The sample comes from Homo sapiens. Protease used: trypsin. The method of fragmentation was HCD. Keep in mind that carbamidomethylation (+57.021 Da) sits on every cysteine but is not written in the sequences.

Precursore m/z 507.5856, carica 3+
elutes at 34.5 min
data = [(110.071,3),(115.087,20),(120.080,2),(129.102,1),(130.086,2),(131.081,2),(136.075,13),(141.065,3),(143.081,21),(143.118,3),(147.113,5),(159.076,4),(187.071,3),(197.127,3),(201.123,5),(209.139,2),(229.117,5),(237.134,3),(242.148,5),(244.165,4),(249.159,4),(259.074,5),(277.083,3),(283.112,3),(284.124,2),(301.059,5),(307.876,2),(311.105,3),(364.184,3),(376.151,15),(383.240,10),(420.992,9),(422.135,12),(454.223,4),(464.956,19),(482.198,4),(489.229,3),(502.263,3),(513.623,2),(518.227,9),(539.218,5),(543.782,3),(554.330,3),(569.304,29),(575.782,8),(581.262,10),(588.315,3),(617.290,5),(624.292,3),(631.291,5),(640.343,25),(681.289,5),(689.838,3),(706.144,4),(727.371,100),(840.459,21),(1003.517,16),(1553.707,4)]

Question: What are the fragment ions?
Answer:
m/z 147.113: y1
m/z 383.240: y3
m/z 569.304: y5
m/z 640.343: y6
m/z 727.371: y7
m/z 840.459: y8
m/z 1003.517: y9
m/z 502.263: y9^2
m/z 575.782: y10^2
m/z 689.838: y12^2
m/z 143.081: b2
m/z 242.148: b3
m/z 518.227: b5
m/z 681.289: b6
m/z 129.102: y1-H2O
m/z 130.086: y1-NH3
m/z 543.782: y10-CH4SO^2
m/z 631.291: y11-H2O^2
m/z 617.290: b6-CH4SO
m/z 115.087: a2
m/z 131.081: SA-CO internal
m/z 141.065: SA-H2O internal
m/z 159.076: SA internal
m/z 187.071: GE internal
m/z 201.123: IS internal
m/z 209.139: HV-CO internal
m/z 229.117: VE internal
m/z 237.134: HV internal
m/z 259.074: EM[Oxidation]-H2O internal
m/z 277.083: EM[Oxidation] internal
m/z 283.112: M[Oxidation]Y-CO internal
m/z 311.105: M[Oxidation]Y internal
m/z 364.184: YIS internal
m/z 376.151: VEM[Oxidation] internal
m/z 539.218: VEM[Oxidation]Y internal
m/z 110.071: imm H
m/z 136.075: imm Y

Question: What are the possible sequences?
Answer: AAVEM[Oxidation]YISAGEHVK
Probability: 99%
Other possibilities: nothing close